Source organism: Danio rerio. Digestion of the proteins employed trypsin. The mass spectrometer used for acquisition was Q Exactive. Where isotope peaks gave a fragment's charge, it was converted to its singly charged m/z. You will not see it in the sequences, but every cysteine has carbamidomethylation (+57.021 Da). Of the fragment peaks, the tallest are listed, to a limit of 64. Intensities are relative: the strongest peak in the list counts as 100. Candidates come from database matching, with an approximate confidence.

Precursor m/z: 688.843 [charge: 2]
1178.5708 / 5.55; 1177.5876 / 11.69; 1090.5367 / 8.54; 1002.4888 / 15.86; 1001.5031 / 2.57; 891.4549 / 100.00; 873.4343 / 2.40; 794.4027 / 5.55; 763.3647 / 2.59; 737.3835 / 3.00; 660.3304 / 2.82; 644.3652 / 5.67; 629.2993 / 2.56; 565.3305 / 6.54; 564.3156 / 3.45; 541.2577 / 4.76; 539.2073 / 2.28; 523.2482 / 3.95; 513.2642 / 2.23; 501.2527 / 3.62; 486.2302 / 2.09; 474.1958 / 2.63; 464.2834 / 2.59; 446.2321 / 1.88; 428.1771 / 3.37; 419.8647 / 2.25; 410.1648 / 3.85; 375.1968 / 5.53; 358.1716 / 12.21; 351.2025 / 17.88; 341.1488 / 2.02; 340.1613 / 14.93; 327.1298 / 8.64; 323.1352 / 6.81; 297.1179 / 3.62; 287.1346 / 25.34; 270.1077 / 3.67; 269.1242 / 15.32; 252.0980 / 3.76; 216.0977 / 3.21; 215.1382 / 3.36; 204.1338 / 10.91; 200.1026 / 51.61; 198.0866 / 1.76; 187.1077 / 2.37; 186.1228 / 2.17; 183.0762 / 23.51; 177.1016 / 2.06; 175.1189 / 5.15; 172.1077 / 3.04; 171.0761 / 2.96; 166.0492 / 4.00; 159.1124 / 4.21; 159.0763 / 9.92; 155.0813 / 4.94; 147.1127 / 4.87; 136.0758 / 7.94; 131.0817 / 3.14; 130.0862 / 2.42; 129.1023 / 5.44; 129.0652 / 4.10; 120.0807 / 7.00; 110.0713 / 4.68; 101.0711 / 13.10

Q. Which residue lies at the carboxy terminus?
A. Lysine, K.

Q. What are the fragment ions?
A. 147.1127 [y1+ +K], 204.1338 [y2+ +G], 351.2025 [y3+ +F], 464.2834 [y4+ +I], 565.3305 [y5+ +T], 737.3835 [y7+ +GD], 794.4027 [y8+ +G], 891.4549 [y9+ +P], 446.2321 [y9++], 1177.5876 [y12+ +SAQ], 200.1026 [b2+ +AQ], 287.1346 [b3+ +S], 358.1716 [b4+ +A], 486.2302 [b5+ +Q], 129.1023 [y1-H2O+], 130.0862 [y1-NH3+], 186.1228 [y2-H2O+], 187.1077 [y2-NH3+], 1001.5031 [y10-H2O+], 1002.4888 [y10-NH3+], 501.2527 [y10-H2O++], 183.0762 [b2-NH3+], 269.1242 [b3-H2O+], 270.1077 [b3-NH3+], 340.1613 [b4-H2O+], 341.1488 [b4-NH3+], 172.1077 [a2+], 131.0817 [internal-SA-CO], 155.0813 [internal-PG], 159.0763 [internal-SA], 198.0866 [internal-QS-H2O], 215.1382 [internal-TI], 216.0977 [internal-QS], 327.1298 [internal-PGGD], 428.1771 [internal-PGGDT], 541.2577 [internal-PGGDTI], 101.0711 [immonium Q], 120.0807 [immonium F]

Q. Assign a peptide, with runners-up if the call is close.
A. AQSAQPGGDTIFGK
Assignment confidence: 99%
Lower-ranked matches: -

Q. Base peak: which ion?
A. The peak at m/z 891.4549 is y9+: the last 9 residues (PGGDTIFGK), charge 1+.

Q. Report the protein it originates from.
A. Histidine triad nucleotide-binding protein 1 (hint1, Q642J0), residues 8 to 21.